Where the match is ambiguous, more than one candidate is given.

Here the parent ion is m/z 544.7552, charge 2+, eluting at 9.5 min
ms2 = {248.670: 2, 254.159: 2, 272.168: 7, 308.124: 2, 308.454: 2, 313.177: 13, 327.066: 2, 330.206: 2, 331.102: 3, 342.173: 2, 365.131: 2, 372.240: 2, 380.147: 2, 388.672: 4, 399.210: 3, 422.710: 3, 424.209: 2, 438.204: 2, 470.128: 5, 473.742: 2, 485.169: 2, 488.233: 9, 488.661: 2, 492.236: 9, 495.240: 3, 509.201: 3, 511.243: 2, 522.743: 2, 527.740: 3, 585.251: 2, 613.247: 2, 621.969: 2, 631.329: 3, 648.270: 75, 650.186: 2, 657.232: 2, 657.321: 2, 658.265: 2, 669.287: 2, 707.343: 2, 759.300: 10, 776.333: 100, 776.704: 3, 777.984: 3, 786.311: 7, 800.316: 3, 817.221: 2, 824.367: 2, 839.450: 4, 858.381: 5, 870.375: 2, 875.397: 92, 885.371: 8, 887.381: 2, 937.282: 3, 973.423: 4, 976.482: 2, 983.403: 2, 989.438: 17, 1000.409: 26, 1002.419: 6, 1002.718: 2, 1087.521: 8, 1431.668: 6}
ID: VNVQC[Carbamidomethyl]SEPR
Chance of being right: 99%
Also possible: nothing close
Modifications: carbamidomethylation on C5 | Chemical formula: C43H73N15O16S | Monoisotopic mass: 1087.5080 Da | Explained intensity: 64% | Cleavages seen: 6 of 8 | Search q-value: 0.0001 | From protein: lysine--tRNA ligase (PDIGIT_LOCUS15508, A0A9W4XSU1) | Protein positions: 438-446 | Organism: Periconia digitata | Neutral mass: 1087.496 Da
Assigned peaks: y2-H2O 254.159 | y2 272.168 | internal NVQ 342.173 | y6++ 388.672 | b4-NH3 424.209 | y7++ 438.204 | y4 488.233 | y5 648.270 | y6-NH3 759.300 | y6 776.333 | b7-NH3 800.316 | y7-NH3 858.381 | y7 875.397 | y8 989.438

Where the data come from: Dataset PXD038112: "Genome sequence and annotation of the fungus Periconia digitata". The biological material was derived from Periconia digitata. Conditions of this sample: strain: Y3 (CNCM I-4278); material: mycelium. Enzymatic digestion was performed using trypsin. Analysis was carried out on timsTOF Pro.